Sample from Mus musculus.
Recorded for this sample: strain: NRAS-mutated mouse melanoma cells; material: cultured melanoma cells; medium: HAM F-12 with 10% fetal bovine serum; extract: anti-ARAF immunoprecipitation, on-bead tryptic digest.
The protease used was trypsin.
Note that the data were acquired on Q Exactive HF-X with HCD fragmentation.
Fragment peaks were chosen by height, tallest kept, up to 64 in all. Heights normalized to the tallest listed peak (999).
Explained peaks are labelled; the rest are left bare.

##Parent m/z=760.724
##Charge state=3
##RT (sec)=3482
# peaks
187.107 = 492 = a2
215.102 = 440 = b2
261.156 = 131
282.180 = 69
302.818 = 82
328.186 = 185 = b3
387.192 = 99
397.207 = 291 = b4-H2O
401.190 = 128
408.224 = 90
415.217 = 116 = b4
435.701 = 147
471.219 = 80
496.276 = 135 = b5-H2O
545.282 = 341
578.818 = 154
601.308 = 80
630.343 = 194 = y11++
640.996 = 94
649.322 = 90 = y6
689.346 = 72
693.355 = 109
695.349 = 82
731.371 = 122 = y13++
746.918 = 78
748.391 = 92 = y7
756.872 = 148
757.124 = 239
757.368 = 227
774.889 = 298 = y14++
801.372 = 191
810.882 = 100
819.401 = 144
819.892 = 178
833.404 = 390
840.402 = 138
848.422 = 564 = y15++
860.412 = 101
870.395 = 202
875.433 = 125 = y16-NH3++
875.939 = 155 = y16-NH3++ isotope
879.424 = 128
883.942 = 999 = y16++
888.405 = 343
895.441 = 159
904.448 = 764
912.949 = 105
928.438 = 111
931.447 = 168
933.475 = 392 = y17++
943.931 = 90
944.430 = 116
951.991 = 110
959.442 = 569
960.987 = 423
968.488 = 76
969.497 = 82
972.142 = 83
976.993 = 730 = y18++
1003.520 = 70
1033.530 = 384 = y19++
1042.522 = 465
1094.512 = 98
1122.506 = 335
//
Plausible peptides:
#1 DVLSVAFSSDNRQIVSGSRDK (near certain)
Mods: none
Elemental formula: C95H158N30O35
Share of listed intensity explained: 41%
Protein match: Small ribosomal subunit protein RACK1 (Rack1, P68040)
Observed mass: 2279.150 Da
Order taken from the database: D1-V2, S9-D10, N11-I14, S16-K21